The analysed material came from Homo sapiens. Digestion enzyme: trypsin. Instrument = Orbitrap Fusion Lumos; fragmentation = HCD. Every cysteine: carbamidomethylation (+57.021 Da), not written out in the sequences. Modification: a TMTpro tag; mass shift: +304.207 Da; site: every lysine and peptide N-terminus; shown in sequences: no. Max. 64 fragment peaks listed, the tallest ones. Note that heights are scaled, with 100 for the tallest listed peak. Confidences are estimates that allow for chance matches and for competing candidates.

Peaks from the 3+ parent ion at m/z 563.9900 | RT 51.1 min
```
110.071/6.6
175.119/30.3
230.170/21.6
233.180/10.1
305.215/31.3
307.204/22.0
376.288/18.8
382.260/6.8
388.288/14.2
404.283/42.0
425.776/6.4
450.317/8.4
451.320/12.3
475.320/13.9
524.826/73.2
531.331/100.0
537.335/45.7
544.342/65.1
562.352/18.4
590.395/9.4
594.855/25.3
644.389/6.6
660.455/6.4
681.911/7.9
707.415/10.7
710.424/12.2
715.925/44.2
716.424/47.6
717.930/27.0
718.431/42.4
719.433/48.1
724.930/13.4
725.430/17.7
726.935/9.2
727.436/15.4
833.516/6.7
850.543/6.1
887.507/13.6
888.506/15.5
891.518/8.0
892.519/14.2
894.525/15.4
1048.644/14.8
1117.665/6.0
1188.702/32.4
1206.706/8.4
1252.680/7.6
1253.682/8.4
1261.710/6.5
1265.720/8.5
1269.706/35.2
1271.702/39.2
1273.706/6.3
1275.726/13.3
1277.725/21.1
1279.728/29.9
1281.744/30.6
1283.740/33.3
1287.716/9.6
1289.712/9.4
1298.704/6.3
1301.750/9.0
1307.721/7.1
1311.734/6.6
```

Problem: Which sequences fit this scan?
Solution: {"VAS[Phospho]PTSGVKR": "confident"}

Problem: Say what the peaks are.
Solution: 175.119 is y_1; 382.260 is y_4^2+; 850.543 is y_5; 425.776 is y_5^2+; 1048.644 is y_7; 524.826 is y_7^2+; 404.283 is b_1; 475.320 is b_2; 590.395 is y_2-NH3; 833.516 is y_5-NH3; 1117.665 is y_8-H3PO4; 1188.702 is y_9-H3PO4; 594.855 is y_9-H3PO4^2+; 544.342 is b_3-H3PO4; 376.288 is a_1; 531.331 is prec-H3PO4^3+; 305.215 is intact tag

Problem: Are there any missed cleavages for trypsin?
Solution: The peptide has 1, after K9.

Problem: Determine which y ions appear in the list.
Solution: y1, y4, y5 and y7.

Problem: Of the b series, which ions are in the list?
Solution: b1 and b2.

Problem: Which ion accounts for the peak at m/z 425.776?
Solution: At m/z 425.776: y_5^2+, corresponding to the last 5 residues (SGVKR), charge 2+.